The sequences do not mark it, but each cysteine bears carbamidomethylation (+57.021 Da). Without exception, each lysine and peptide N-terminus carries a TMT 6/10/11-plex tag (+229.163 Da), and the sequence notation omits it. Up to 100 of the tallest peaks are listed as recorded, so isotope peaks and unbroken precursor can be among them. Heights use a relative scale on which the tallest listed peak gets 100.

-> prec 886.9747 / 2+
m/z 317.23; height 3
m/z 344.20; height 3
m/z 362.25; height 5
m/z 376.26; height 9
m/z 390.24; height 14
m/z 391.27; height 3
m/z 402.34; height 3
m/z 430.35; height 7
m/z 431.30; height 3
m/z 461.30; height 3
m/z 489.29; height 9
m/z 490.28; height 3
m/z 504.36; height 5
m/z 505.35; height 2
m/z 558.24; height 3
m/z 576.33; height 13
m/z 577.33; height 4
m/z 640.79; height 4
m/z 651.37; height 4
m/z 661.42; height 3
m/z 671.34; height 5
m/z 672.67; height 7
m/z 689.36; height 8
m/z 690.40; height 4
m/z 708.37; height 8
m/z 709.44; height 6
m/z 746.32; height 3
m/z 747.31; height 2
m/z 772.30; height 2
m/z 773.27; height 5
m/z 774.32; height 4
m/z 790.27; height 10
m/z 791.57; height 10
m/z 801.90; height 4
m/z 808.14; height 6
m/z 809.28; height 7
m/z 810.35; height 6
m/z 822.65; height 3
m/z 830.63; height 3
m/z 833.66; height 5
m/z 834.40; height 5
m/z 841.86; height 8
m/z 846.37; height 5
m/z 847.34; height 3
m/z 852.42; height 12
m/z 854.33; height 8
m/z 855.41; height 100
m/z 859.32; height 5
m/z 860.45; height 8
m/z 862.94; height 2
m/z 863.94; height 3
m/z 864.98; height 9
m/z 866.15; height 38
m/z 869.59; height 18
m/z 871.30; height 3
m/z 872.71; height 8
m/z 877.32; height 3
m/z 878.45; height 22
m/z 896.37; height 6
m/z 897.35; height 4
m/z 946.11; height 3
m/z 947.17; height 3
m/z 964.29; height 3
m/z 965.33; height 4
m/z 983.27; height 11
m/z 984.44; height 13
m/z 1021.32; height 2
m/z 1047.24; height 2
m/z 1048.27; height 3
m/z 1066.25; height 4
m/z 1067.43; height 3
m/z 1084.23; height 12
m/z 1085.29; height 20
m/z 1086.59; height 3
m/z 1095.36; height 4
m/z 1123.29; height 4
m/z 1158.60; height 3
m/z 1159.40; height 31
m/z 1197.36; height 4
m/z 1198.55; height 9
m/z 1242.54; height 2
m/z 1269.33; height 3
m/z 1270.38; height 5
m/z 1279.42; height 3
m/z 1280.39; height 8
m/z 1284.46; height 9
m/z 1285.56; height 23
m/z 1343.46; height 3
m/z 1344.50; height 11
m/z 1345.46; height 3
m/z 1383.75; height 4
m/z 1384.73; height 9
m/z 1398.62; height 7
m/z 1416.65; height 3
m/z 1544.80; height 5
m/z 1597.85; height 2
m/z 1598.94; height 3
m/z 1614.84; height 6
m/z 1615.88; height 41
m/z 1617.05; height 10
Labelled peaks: 376.26 y1+ +K | 504.36 y2+ +Q | 651.37 y3+ +F | 708.37 y4+ +G | 896.37 y6+ +ST | 983.27 y7+ +S | 1284.46 y10+ +SLT | 1383.75 y11+ +V | 390.24 b1+ +C | 489.29 b2+ +V | 576.33 b3+ +S | 689.36 b4+ +L | 790.27 b5+ +T | 877.32 b6+ +S | 558.24 b3-H2O+ | 671.34 b4-H2O+ | 772.30 b5-H2O+ | 859.32 b6-H2O+ | 362.25 a1+ | 461.30 a2+ | 661.42 a4+ | 391.27 b1+ 13C | 490.28 b2+ 13C | 505.35 y2+ 13C | 577.33 b3+ 13C | 897.35 y6+ 13C
Sequence: CVSLTSSTGFQK 0.90
Modifications: only the fixed ones
Molecular formula: C71[13C]8H131N17[15N]2O24S
Monoisotopic mass: 1771.9544 Da
Mass error: -11.0 ppm
Share of listed intensity explained: 20%
Bonds covered: 10 of 11
From protein: Lithostathine-1-alpha (REG1A, P05451)
Residues: 137-148
Residues whose order the peaks leave open: S7-T8

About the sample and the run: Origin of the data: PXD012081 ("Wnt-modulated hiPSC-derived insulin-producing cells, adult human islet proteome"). Species sampled: Homo sapiens. The study tests whether modulating Wnt signalling (WNT3A, WNT4, WNT5A, WNT5B, WNT5A plus WNT5B, or the tankyrase inhibitor G007-LK) helps hiPSC-derived stage 7 insulin-producing cells mature toward adult human islets. Cells from three hiPSC lines at stages S6, S7 day 7, S7 day 14 and Wnt-modulated S7 cells, together with pooled adult human islets, were compared by TMT 11-plex global proteomics. Each LC-MS run is one basic-pH fraction of a multiplexed pool, so each run holds all conditions. Cells and islets lysed, FASP digestion, TMT 11-plex labelling, offline basic pH reversed-phase fractionation into 12 fractions; nanoLC (Accucore C18, 2.5 h gradient) on Orbitrap Fusion with multi-notch SPS-MS3 quantification. Experimental condition: run type: fraction series; material: hiPSC-derived pancreatic endocrine cells and adult pancreatic islets (mixed in TMT pool); extract: basic pH reversed-phase peptide fraction. Proteins were proteolysed with trypsin. Acquired on Orbitrap Fusion with CID. Fragment masses are of low resolution, good to about 0.5 m/z.